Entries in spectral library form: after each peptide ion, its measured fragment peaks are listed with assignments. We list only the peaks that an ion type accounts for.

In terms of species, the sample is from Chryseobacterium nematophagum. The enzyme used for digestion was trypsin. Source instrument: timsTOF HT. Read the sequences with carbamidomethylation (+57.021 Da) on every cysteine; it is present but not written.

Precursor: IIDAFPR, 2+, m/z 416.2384
255.145 3 (y2-17),
272.173 2 (y2),
300.153 2 (internal IDA),
334.141 1 (internal DAF),
402.213 3 (y3-17),
419.238 6 (y3),
490.278 26 (y4),
587.300 1 (y5-18),
605.305 100 (y5),
718.389 37 (y6)
Match confidence: secure